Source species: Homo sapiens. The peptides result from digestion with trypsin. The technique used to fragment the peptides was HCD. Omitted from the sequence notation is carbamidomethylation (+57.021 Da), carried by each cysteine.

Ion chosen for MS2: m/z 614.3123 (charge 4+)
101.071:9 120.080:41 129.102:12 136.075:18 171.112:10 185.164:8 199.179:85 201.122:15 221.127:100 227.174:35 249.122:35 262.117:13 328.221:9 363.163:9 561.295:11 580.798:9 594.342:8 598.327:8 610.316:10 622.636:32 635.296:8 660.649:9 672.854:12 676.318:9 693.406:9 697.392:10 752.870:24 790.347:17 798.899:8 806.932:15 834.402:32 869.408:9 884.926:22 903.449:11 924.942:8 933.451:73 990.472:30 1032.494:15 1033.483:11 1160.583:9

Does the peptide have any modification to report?
None.

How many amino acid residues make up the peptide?
The peptide has 20 residues.

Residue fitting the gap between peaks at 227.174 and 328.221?
It works out to 101.047, which fits threonine (T) (residue mass 101.048).

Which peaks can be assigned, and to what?
int TF-28 at 221.13, a2 at 199.18, y15^2 at 933.45, imm. F at 120.08, int TF at 249.12, b2 at 227.17, y15^3 at 622.64, y13^2 at 834.40, y16^2 at 990.47, y12^2 at 752.87, y14^2 at 884.93, imm. Y at 136.08, y8 at 1032.49, int FN at 262.12, y1-18 at 129.10, y11^2 at 672.85, y7 at 903.45, y4 at 561.30, y9 at 1160.58, int TFN at 363.16, y9^2 at 580.80, y16^3 at 660.65, y5 at 676.32, b3 at 328.22, y15-17^2 at 924.94

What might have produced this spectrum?
LLTFNPTYCALKELNDEERK, probability 99%

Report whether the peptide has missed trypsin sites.
Uncut after K12 and R19; total 2.